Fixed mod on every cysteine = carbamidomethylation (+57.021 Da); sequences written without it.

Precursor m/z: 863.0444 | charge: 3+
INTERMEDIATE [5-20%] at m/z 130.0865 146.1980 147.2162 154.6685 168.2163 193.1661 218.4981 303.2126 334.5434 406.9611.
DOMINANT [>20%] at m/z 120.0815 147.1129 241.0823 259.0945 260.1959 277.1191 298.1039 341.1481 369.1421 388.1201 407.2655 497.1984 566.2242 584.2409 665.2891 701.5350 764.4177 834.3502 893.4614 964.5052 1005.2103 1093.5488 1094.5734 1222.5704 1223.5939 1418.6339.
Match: QEGAQSVEEMFEEEAEEEVFLK
Confidence: strong, 90%
Mods: none
Chemical formula: C111H167N25O44S
Source protein: TIR domain-containing adapter molecule 2 (TICAM2, Q86XR7)
Protein positions: 59-80
Species: Homo sapiens
Annotation:
147.1129: y1
260.1959: y2
407.2655: y3
764.4177: y6
893.4614: y7
964.5052: y8
1093.5488: y9
1222.5704: y10
130.0865: y1-17
241.0823: b2-17
298.1039: b3-17
369.1421: b4-17
497.1984: b5-17
584.2409: b6-17
259.0945: int EE
277.1191: int FE
120.0815: immonium F

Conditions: Sampled organism(s): Homo sapiens. Proteolysis was carried out with trypsin. Fragmentation method: HCD.